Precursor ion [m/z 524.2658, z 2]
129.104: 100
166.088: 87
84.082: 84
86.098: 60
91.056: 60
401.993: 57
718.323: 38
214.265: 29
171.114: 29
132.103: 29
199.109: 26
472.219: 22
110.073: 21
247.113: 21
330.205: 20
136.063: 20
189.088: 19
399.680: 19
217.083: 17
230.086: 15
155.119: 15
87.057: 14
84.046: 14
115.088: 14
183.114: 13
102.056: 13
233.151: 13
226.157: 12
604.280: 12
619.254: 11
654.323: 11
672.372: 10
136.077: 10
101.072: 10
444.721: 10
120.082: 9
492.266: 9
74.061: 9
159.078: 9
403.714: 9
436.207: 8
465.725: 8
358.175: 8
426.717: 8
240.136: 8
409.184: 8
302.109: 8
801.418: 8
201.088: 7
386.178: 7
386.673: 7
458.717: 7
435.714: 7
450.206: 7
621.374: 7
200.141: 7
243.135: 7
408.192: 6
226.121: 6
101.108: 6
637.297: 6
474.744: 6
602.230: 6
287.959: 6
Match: VM(ox)DNKNPTI
Reliability: 0.99
Other possibilities: none found
Elemental formula: C43H74N12O16S
Calculated mass: 1046.5066 Da
Error: +9.9 ppm
Share of listed intensity explained: 36%
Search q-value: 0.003
From protein: Cytoskeleton-associated protein 5 (CKAP5, Q14008)
Location: 404-412
Neutral mass: 1046.517 Da
Order taken from the database: V1-M2, D3-K5
What each peak is: [(132.103, "y1"), (233.151, "y2"), (330.205, "y3"), (801.418, "y7"), (247.113, "b2"), (604.280, "b5"), (718.323, "b6"), (408.192, "b7++"), (458.717, "b8++"), (465.725, "y8-H2O++"), (183.114, "b2-CH4SO"), (654.323, "b6-CH4SO"), (399.680, "b7-NH3++"), (450.206, "b8-NH3++"), (492.266, "prec-CH4SO++"), (358.175, "internal DNK"), (472.219, "internal DNKN"), (74.061, "T immonium"), (84.082, "K-NH3 immonium"), (86.098, "L/I immonium"), (87.057, "N immonium"), (101.108, "K immonium")]

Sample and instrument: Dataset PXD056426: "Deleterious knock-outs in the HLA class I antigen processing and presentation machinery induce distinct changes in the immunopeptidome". The sample was obtained from Homo sapiens. No protease step here; the peptides were measured undigested. Acquisition: HCD on Q Exactive HF.